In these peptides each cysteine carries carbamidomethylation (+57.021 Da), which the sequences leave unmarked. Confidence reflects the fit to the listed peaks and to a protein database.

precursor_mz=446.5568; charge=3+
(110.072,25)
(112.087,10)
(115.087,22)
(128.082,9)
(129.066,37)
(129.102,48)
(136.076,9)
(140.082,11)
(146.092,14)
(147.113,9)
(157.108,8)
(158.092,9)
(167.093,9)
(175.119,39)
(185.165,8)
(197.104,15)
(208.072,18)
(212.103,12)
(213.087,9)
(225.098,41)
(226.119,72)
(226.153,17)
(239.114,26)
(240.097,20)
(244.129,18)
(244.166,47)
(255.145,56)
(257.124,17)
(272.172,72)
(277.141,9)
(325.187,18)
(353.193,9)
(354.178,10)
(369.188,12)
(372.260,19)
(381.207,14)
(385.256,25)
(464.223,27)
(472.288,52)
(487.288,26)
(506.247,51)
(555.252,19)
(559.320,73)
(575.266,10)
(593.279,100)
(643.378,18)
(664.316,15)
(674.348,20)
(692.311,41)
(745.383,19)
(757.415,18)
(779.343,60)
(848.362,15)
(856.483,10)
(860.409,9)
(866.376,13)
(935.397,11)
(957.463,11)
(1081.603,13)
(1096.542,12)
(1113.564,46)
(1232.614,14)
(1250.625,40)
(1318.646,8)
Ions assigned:
* 175.119 = y1 +R
* 272.172 = y2 +P
* 385.256 = y3 +L
* 472.288 = y4 +S
* 559.320 = y5 +S
* 674.348 = y6 +D
* 745.383 = y7 +A
* 860.409 = y8 +D
* 957.463 = y9 +P
* 1113.564 = y10 +R
* 1250.625 = y11 +H
* 225.098 = b2 +SH
* 593.279 = b5 +RPD
* 664.316 = b6 +A
* 779.343 = b7 +D
* 866.376 = b8 +S
* 157.108 = y1-H2O
* 158.092 = y1-NH3
* 255.145 = y2-NH3
* 1096.542 = y10-NH3
* 1232.614 = y11-H2O
* 575.266 = b5-H2O
* 848.362 = b8-H2O
* 935.397 = b9-H2O
* 197.104 = a2
* 213.087 = internal PD
* 369.188 = internal RPD
* 506.247 = internal HRPD
* 110.072 = H immonium
* 112.087 = R-NH3 immonium
Possible sequences: {"SHRPDADSSLPR": "high, 99%"}
Chemical formula: C54H88N20O20
Theoretical neutral mass: 1336.6484 Da
Error: +0.1 ppm
Matched intensity: 57%
Bonds covered: 11 of 11
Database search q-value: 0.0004
Source protein: Tyrosine-protein kinase receptor (LOC118270523, A0A9R0DWM3)
Protein's organism: Spodoptera frugiperda

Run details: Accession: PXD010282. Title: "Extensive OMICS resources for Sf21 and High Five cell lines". Species listed for the study: Spodoptera frugiperda and Trichoplusia ni. Conditions of this sample: strain: Sf21; material: cells; extract: tryptic peptides, high pH reversed-phase prefractionated; method: MaxQuant Andromeda peak list, HCD FTMS. Enzymatic digestion was performed using trypsin. Fragment m/z values are singly charged equivalents where a charge could be assigned, and as recorded otherwise.